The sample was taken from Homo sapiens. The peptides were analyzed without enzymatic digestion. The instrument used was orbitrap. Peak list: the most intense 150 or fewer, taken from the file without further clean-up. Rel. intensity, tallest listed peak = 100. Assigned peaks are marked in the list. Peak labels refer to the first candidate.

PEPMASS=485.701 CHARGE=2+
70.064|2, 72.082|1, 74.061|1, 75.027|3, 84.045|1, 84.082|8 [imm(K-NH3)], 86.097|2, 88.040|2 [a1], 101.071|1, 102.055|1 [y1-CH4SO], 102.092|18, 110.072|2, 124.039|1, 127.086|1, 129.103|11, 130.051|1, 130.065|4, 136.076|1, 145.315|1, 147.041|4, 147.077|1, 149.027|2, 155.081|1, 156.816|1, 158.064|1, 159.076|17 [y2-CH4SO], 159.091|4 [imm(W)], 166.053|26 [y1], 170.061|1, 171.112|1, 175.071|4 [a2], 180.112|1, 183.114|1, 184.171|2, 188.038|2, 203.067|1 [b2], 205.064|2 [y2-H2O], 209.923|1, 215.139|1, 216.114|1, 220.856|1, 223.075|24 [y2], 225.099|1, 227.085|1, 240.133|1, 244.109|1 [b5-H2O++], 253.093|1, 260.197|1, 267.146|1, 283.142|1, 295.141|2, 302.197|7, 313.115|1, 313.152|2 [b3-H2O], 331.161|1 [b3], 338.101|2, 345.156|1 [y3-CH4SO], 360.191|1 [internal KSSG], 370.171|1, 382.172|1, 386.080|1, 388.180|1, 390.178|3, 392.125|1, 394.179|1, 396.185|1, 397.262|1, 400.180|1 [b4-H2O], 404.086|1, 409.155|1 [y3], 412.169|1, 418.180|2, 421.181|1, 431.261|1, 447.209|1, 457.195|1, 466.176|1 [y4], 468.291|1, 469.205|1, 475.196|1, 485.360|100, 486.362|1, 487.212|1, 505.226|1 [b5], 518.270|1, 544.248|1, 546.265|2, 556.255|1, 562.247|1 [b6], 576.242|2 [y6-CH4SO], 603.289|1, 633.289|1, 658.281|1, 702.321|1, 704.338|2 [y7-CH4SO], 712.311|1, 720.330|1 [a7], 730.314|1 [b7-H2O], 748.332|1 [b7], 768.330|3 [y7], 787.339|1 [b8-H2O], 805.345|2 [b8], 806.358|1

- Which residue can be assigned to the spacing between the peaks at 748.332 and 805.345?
  The residue mass of glycine (G) is 57.021, which matches the gap of 57.013.

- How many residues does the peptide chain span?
  The peptide is 9 residues long.

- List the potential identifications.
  {"DSKSSGWGM(ox)": "firm, 99%"}